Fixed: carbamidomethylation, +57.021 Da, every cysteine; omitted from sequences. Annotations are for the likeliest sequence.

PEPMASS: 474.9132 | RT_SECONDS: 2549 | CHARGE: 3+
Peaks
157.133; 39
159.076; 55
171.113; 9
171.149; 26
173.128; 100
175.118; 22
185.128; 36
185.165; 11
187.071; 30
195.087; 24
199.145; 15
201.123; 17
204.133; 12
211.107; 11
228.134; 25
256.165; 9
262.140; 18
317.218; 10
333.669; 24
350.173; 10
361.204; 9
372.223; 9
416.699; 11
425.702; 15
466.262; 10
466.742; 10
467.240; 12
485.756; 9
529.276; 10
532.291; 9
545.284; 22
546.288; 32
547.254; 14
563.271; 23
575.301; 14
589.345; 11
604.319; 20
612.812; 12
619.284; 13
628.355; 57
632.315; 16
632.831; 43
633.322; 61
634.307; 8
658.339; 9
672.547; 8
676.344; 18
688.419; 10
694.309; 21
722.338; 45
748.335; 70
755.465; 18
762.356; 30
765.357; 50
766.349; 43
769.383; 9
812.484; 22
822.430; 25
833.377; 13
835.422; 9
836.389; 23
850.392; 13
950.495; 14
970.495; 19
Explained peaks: 175.118 -> y1, 628.355 -> y5, 822.430 -> y7, 950.495 -> y8, 532.291 -> y9++, 604.319 -> y11++, 632.831 -> y12++, 676.344 -> y13++, 159.076 -> b2, 467.240 -> y8-NH3++
Possible identities:
#1 ASGGSLQGHPAVWR (99%)
Modified residues: none; Precursor error: +1.0 ppm; Share of listed intensity explained: 19%; Bond coverage: 8 of 13; Source protein: Neuroguidin (Ngdn, G3HDG3); Order taken from the database: G4-S5, G8-H9, P10-W13

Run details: Organism: Cricetulus griseus. Experimental condition: strain: CHO-K1 (monoclonal antibody producing); material: cells; medium: SFM-II; treatment: 37 °C (no shift). Peptides were produced with trypsin as the protease. Recorded with HCD fragmentation (instrument: Orbitrap Eclipse).